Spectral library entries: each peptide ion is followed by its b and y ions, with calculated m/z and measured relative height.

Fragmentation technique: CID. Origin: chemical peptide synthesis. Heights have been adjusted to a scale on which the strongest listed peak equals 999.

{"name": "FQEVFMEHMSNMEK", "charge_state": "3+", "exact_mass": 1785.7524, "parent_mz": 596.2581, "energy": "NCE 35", "peaks": [[204.102, 1, "y3^2+"], [261.123, 3, "y4^2+"], [276.134, 122, "b2"], [276.155, 122, "y2"], [370.159, 1, "y6^2+"], [405.177, 37, "b3"], [407.196, 4, "y3"], [438.689, 15, "y7^2+"], [503.210, 10, "y8^2+"], [504.245, 20, "b4"], [521.239, 6, "y4"], [524.732, 12, "b8^2+"], [568.730, 37, "y9^2+"], [590.252, 27, "b9^2+"], [608.271, 26, "y5"], [633.768, 7, "b10^2+"], [642.265, 138, "y10^2+"], [651.314, 4, "b5"], [690.789, 2, "b11^2+"], [691.799, 183, "y11^2+"], [739.311, 26, "y6"], [756.309, 999, "b12^2+"], [756.320, 999, "y12^2+"], [782.354, 2, "b6"], [820.349, 66, "y13^2+"], [820.831, 66, "b13^2+"], [876.370, 15, "y7"], [911.397, 2, "b7"], [1005.413, 8, "y8"], [1048.456, 1, "b8"], [1136.453, 3, "y9"], [1266.528, 1, "b10"], [1283.522, 2, "y10"], [1382.590, 1, "y11"], [1511.612, 1, "b12"], [1511.633, 1, "y12"]]}

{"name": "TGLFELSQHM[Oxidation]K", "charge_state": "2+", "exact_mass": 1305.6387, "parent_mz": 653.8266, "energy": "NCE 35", "peaks": [[272.160, 275, "b3"], [294.148, 286, "y2"], [380.195, 45, "y6^2+"], [419.229, 117, "b4"], [431.207, 359, "y3"], [444.716, 37, "y7^2+"], [507.256, 39, "b9^2+"], [518.250, 942, "y8^2+"], [548.271, 242, "b5"], [559.266, 187, "y4"], [574.792, 554, "y9^2+"], [580.774, 34, "b10^2+"], [603.303, 126, "y10^2+"], [646.298, 999, "y5"], [661.356, 95, "b6"], [748.388, 70, "b7"], [759.382, 960, "y6"], [876.446, 84, "b8"], [888.424, 833, "y7"], [1013.505, 424, "b9"], [1035.493, 507, "y8"], [1148.577, 21, "y9"], [1160.541, 167, "b10"], [1205.598, 3, "y10"]]}

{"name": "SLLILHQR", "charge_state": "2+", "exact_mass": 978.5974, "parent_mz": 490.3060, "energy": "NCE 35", "peaks": [[175.119, 149, "y1"], [201.123, 340, "b2"], [277.164, 113, "y4^2+"], [303.178, 262, "y2"], [314.207, 489, "b3"], [333.706, 189, "y5^2+"], [339.221, 8, "b6^2+"], [390.248, 999, "y6^2+"], [403.250, 100, "b7^2+"], [427.292, 354, "b4"], [440.236, 752, "y3"], [540.376, 135, "b5"], [553.320, 971, "y4"], [666.405, 662, "y5"], [677.434, 166, "b6"], [779.489, 440, "y6"], [805.493, 140, "b7"], [892.573, 9, "y7"]]}

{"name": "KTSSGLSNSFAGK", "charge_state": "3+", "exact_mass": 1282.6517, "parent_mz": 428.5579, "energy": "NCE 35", "peaks": [[138.089, 7, "y3^2+"], [147.113, 49, "y1"], [159.095, 13, "b3^2+"], [204.134, 151, "y2"], [211.624, 22, "y4^2+"], [230.150, 18, "b2"], [231.121, 5, "b5^2+"], [255.140, 50, "y5^2+"], [275.171, 196, "y3"], [287.663, 342, "b6^2+"], [312.161, 297, "y6^2+"], [317.182, 97, "b3"], [331.179, 746, "b7^2+"], [355.677, 939, "y7^2+"], [388.201, 187, "b8^2+"], [404.214, 68, "b4"], [412.219, 83, "y8^2+"], [440.730, 27, "y9^2+"], [461.235, 558, "b5"], [484.246, 34, "y10^2+"], [505.251, 151, "b10^2+"], [509.272, 426, "y5"], [527.762, 34, "y11^2+"], [540.770, 185, "b11^2+"], [569.280, 201, "b12^2+"], [574.320, 999, "b6"], [578.286, 56, "y12^2+"], [623.315, 514, "y6"], [661.352, 214, "b7"], [710.347, 419, "y7"], [775.394, 51, "b8"], [862.427, 20, "b9"], [880.452, 3, "y9"], [967.484, 3, "y10"]]}

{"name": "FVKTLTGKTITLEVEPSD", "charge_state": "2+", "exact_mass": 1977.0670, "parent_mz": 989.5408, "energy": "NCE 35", "peaks": [[318.130, 335, "y3"], [375.239, 12, "b3"], [447.172, 89, "y4"], [476.287, 24, "b4"], [488.795, 1, "b9^2+"], [545.337, 7, "b10^2+"], [546.241, 26, "y5"], [589.371, 45, "b5"], [595.861, 2, "b11^2+"], [616.324, 4, "y11^2+"], [652.403, 16, "b12^2+"], [675.283, 104, "y6"], [690.419, 97, "b6"], [695.359, 5, "y13^2+"], [716.924, 79, "b13^2+"], [747.440, 30, "b7"], [751.901, 10, "y14^2+"], [766.458, 96, "b14^2+"], [788.367, 49, "y7"], [802.425, 6, "y15^2+"], [830.980, 713, "b15^2+"], [866.472, 91, "y16^2+"], [875.535, 113, "b8"], [879.506, 97, "b16^2+"], [889.415, 85, "y8"], [923.022, 116, "b17^2+"], [976.583, 42, "b9"], [1002.499, 8, "y9"], [1089.667, 281, "b10"], [1103.547, 27, "y10"], [1190.714, 125, "b11"], [1231.642, 30, "y11"], [1288.663, 117, "y12"], [1303.798, 533, "b12"], [1389.711, 112, "y13"], [1432.841, 243, "b13"], [1502.795, 34, "y14"], [1531.909, 442, "b14"], [1603.843, 60, "y15"], [1660.952, 999, "b15"], [1731.938, 5, "y16"]]}

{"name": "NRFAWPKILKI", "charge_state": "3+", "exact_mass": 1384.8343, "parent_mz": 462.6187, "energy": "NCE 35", "peaks": [[132.102, 22, "y1"], [136.079, 5, "b2^2+"], [187.144, 57, "y3^2+"], [209.614, 3, "b3^2+"], [245.132, 26, "b4^2+"], [260.197, 52, "y2"], [271.151, 28, "b2"], [307.734, 5, "y5^2+"], [338.172, 74, "b5^2+"], [356.260, 176, "y6^2+"], [373.281, 65, "y3"], [386.698, 53, "b6^2+"], [418.220, 106, "b3"], [449.300, 24, "y7^2+"], [450.746, 329, "b7^2+"], [484.818, 21, "y8^2+"], [486.365, 92, "y4"], [489.257, 287, "b4"], [507.288, 126, "b8^2+"], [558.352, 36, "y9^2+"], [563.830, 136, "b9^2+"], [614.460, 53, "y5"], [627.877, 999, "b10^2+"], [675.336, 420, "b5"], [711.513, 148, "y6"], [772.389, 5, "b6"], [897.592, 1, "y7"], [900.484, 26, "b7"], [968.629, 1, "y8"], [1013.568, 36, "b8"], [1115.698, 1, "y9"], [1126.652, 17, "b9"]]}

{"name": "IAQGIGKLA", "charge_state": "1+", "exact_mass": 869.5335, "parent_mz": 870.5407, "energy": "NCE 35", "peaks": [[313.187, 14, "b3"], [331.234, 14, "y3"], [370.208, 48, "b4"], [388.255, 62, "y4"], [483.293, 105, "b5"], [501.340, 11, "y5"], [540.314, 45, "b6"], [558.361, 84, "y6"], [668.409, 303, "b7"], [686.420, 31, "y7"], [757.457, 15, "y8"], [781.493, 999, "b8"]]}

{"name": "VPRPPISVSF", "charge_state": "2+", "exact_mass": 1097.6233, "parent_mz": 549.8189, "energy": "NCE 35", "peaks": [[166.086, 104, "y1"], [197.128, 6, "b2"], [253.118, 561, "y2"], [274.171, 21, "b5^2+"], [330.713, 6, "b6^2+"], [352.187, 35, "y3"], [353.230, 87, "b3"], [374.229, 79, "b7^2+"], [423.763, 237, "b8^2+"], [439.219, 50, "y4"], [450.282, 3, "b4"], [467.279, 999, "b9^2+"], [500.285, 171, "y9^2+"], [649.356, 11, "y6"], [660.419, 243, "b6"], [746.408, 97, "y7"], [747.451, 206, "b7"], [846.520, 918, "b8"], [902.509, 32, "y8"], [933.552, 179, "b9"], [999.562, 16, "y9"]]}

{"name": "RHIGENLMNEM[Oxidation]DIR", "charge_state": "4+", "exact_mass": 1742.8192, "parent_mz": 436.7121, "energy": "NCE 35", "peaks": [[175.119, 91, "y1"], [202.119, 3, "y3^2+"], [204.129, 3, "b3^2+"], [232.640, 5, "b4^2+"], [274.152, 10, "b7^3+"], [275.636, 64, "y4^2+"], [288.203, 137, "y2"], [294.167, 16, "b2"], [297.161, 12, "b5^2+"], [317.832, 89, "b8^3+"], [340.158, 123, "y5^2+"], [354.183, 106, "b6^2+"], [355.847, 49, "b9^3+"], [397.179, 280, "y6^2+"], [398.861, 176, "b10^3+"], [403.230, 242, "y3"], [407.251, 25, "b3"], [410.725, 999, "b7^2+"], [447.873, 117, "b11^3+"], [462.699, 99, "y7^2+"], [464.273, 2, "b4"], [476.245, 301, "b8^2+"], [486.215, 86, "b12^3+"], [519.241, 15, "y8^2+"], [523.910, 36, "b13^3+"], [529.913, 12, "y13^3+"], [533.267, 232, "b9^2+"], [550.265, 160, "y4"], [576.263, 10, "y9^2+"], [593.315, 6, "b5"], [597.788, 106, "b10^2+"], [640.784, 1, "y10^2+"], [669.295, 17, "y11^2+"], [671.306, 16, "b11^2+"], [679.308, 72, "y5"], [707.358, 14, "b6"], [728.819, 33, "b12^2+"], [793.351, 121, "y6"], [794.366, 43, "y13^2+"], [820.442, 28, "b7"], [924.391, 1, "y7"], [951.483, 2, "b8"]]}

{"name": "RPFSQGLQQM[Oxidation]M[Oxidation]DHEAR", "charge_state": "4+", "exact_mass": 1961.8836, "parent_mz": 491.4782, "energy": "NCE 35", "peaks": [[171.424, 2, "y4^3+"], [175.119, 8, "y1"], [188.103, 1, "y3^2+"], [201.118, 7, "b3^2+"], [244.634, 9, "b4^2+"], [246.156, 10, "y2"], [254.161, 82, "b2"], [258.778, 3, "y6^3+"], [307.790, 4, "y7^3+"], [308.664, 51, "b5^2+"], [314.146, 8, "y5^2+"], [337.174, 89, "b6^2+"], [350.476, 19, "y8^3+"], [375.199, 6, "y3"], [387.664, 59, "y6^2+"], [393.716, 680, "b7^2+"], [401.230, 37, "b3"], [449.864, 200, "y11^3+"], [457.746, 264, "b8^2+"], [461.181, 90, "y7^2+"], [488.262, 4, "b4"], [492.550, 1, "y12^3+"], [512.258, 8, "y4"], [521.775, 68, "b9^2+"], [525.211, 330, "y8^2+"], [530.238, 11, "b13^3+"], [570.584, 128, "y14^3+"], [589.240, 999, "y9^2+"], [595.293, 19, "b10^2+"], [596.931, 6, "b15^3+"], [602.935, 3, "y15^3+"], [616.320, 96, "b5"], [645.782, 80, "y10^2+"], [673.342, 159, "b6"], [674.293, 393, "y11^2+"], [726.324, 7, "b12^2+"], [738.322, 13, "y12^2+"], [774.320, 3, "y6"], [781.838, 6, "y13^2+"], [786.426, 43, "b7"], [794.853, 1, "b13^2+"], [855.372, 3, "y14^2+"], [894.893, 1, "b15^2+"], [903.898, 1, "y15^2+"], [914.484, 4, "b8"], [921.355, 2, "y7"], [1049.414, 1, "y8"]]}